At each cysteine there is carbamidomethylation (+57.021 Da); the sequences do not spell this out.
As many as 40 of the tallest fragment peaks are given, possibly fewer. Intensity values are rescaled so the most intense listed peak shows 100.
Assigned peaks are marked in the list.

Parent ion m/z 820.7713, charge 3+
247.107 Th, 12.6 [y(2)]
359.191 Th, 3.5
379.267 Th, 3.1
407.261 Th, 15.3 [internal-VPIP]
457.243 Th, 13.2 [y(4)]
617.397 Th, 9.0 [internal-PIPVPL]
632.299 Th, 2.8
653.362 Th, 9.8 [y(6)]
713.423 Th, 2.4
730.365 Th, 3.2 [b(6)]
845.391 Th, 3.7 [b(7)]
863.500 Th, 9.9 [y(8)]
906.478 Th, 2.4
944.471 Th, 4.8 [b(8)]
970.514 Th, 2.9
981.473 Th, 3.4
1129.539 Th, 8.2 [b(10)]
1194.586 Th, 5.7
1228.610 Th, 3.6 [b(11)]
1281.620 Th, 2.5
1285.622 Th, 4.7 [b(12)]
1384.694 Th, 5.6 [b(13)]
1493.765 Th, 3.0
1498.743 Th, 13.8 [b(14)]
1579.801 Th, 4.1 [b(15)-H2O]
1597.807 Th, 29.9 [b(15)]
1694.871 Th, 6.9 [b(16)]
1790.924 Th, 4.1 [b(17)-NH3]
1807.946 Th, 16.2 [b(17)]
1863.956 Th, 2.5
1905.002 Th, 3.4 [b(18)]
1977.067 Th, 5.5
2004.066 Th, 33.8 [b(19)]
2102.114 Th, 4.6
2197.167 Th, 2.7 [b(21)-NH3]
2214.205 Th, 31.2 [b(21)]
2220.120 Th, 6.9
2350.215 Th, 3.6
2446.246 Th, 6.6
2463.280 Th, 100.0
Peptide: KYAHMVDVGQVGVNVPIPVPLPM (confidence 99%)
Modified residues: none | Elemental formula: C113H182N28O29S2 | Calculated monoisotopic mass: 2459.3069 Da | Precursor mass error: -6.0 ppm | Matched intensity: 61% | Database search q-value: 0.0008 | Protein: Methylmalonate-semialdehyde/malonate-semialdehyde dehydrogenase [acylating], mitochondrial (Aldh6a1, Q9EQ20) | Precursor neutral mass: 2459.292 Da | Specificity: one end was not made by the enzyme | Order not fixed by the main ion series: K1-V6, G9-Q10, P20-L21, P22-M23

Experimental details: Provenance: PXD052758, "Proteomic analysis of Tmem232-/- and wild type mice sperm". Sample species: Mus musculus. Experimental condition: material: sperm from caudal epididymis; time: 8 weeks old; multiplexed genotypes: Tmem232 knockout and wild type. Peptides were produced with trypsin as the protease. Instrument for these spectra: timsTOF Pro. These are deconvoluted peaks, so an ion of higher charge, the precursor included, can appear at its 1+ m/z.